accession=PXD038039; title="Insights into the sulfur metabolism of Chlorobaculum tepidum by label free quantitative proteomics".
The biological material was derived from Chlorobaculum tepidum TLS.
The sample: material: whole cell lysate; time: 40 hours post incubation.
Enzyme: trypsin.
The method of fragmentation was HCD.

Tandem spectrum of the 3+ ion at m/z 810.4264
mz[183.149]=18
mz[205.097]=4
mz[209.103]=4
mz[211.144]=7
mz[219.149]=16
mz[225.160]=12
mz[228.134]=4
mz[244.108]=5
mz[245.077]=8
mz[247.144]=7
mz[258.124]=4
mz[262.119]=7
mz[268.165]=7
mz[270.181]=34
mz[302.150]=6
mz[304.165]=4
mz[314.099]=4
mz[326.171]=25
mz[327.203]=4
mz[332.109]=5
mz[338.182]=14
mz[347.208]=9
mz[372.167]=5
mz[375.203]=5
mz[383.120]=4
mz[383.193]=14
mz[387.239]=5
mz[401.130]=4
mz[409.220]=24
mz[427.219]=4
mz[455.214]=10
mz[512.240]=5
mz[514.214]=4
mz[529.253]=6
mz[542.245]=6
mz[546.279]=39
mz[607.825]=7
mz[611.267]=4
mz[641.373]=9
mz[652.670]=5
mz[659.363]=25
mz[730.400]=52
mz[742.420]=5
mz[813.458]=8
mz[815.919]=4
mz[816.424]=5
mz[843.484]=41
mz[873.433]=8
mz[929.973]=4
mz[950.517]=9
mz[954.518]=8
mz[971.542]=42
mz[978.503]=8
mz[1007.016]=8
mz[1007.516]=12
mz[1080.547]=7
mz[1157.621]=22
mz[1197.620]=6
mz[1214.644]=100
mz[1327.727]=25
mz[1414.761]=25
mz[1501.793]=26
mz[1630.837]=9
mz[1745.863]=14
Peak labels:
183.15  PL-CO internal
205.10  FG internal
209.10  HA internal
211.14  PL internal
219.15  VF-CO internal
244.11  GW internal
245.08  DE internal
247.14  VF internal
268.17  GPL internal
270.18  b3
302.15  FGP internal
304.17  VFG internal
314.10  DES-H2O internal
326.17  PLD internal
332.11  DES internal
338.18  y2
372.17  GWQ internal
383.19  GPLD internal
409.22  y3
455.21  PLDE internal
529.25  y4-NH3
542.25  PLDES internal
546.28  y4
607.83  y10²⁺
659.36  y5
730.40  y6
815.92  y14²⁺
816.42  y14²⁺ M+1
843.48  y7
873.43  y15²⁺
929.97  y16²⁺
954.52  y8-NH3
971.54  y8
978.50  y17²⁺
1007.02  y18²⁺
1007.52  y18²⁺ M+1
1080.55  y19²⁺
1157.62  y9
1197.62  b12-H2O
1214.64  y10
1327.73  y11
1414.76  y12
1501.79  y13
1630.84  y14
1745.86  y15
Ranking: {"GIVFGPLDESSIGWQIALHAYR": "very strong"}
Chemical formula: C113H169N29O31 | Calculated monoisotopic mass: 2428.2539 Da | Intensity explained: 87% | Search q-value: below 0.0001 | From protein: Enoyl-[acyl-carrier-protein] reductase [NADH] (fabI, Q8KFH6) | Location: 15-36 | Precursor neutral mass: 2428.257 Da